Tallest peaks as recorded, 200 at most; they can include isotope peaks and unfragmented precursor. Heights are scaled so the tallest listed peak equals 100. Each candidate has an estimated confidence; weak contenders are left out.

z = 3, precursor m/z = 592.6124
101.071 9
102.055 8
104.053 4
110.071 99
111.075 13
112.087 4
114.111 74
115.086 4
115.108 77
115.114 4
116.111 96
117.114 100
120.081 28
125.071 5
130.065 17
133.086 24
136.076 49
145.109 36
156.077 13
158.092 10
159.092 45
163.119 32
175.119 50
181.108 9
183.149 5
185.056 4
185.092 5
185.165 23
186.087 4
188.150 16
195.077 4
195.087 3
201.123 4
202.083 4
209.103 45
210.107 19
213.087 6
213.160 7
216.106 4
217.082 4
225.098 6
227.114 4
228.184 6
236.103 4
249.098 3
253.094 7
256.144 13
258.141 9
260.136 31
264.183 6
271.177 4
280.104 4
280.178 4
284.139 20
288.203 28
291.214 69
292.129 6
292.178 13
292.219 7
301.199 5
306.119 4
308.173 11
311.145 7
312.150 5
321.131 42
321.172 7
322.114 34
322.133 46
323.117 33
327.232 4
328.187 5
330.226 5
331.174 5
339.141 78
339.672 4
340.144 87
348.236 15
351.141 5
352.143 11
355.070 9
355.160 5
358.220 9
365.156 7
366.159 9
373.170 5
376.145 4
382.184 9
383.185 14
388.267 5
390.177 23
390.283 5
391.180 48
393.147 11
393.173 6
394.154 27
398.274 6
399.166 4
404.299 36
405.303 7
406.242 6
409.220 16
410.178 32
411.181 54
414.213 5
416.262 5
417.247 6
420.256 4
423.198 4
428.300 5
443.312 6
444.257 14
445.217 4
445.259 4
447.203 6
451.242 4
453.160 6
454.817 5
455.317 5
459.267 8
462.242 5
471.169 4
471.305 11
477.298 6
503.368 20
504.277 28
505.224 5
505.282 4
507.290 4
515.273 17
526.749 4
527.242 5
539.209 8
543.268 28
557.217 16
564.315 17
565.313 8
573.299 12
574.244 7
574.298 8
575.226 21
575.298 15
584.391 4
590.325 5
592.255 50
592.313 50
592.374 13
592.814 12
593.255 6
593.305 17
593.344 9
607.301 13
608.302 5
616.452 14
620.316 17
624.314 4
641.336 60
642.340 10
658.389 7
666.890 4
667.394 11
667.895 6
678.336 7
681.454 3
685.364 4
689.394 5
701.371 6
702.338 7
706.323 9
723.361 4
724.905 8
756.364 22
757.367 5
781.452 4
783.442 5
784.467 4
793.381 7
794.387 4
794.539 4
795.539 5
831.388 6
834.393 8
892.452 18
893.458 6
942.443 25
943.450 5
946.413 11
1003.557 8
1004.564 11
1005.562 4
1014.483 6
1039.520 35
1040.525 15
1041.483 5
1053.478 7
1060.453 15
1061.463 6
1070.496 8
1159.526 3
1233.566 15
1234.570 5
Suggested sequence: (itraq4)-DPWYQWDHSELR
Confidence: 99%
Monoisotopic mass: 1774.8185 Da
Error: -1.8 ppm
Intensity explained: 34%
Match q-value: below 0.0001
Neutral mass: 1774.815 Da
Labelled peaks:
| m/z | ion |
|---|---|
| 117.114 | reporter |
| 110.071 | imm(H) |
| 116.111 | reporter |
| 115.108 | reporter |
| 114.111 | reporter |
| 641.336 | y5 |
| 175.119 | y1 |
| 136.076 | imm(Y) |
| 159.092 | imm(W) |
| 145.109 | whole tag |
| 260.136 | b1 |
| 504.277 | y4 |
| 288.203 | y2 |
| 543.268 | b3 |
| 942.443 | y7 |
| 756.364 | y6 |
| 515.273 | a3 |
| 1233.566 | y9 |
| 111.075 | imm(H)+i |
| 642.340 | y5+i |
| 158.092 | y1-NH3 |
| 101.071 | imm(Q) |
| 1070.496 | y8 |
| 102.055 | imm(E) |
| 834.393 | b5 |
| 1053.478 | y8-NH3 |
| 321.172 | y5²⁺ |
| 417.247 | y3 |
| 447.203 | PWY internal |
| 757.367 | y6+i |
| 1234.570 | y9+i |
| 527.242 | y8-NH3²⁺ |
| 943.450 | y7+i |
| 624.314 | y5-NH3 |
| 505.282 | y4+i |
| 271.177 | y2-NH3 |
| 526.749 | y8-H2O²⁺ |
| 115.114 | reporter |
| 112.087 | imm(R-NH3) |

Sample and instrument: The sample was sourced from Mus musculus. Sample conditions: material: sperm; itraq mix: Cmtm4 knockout and wild type. Peptides were generated by digestion with trypsin. The measurements were made on Q Exactive.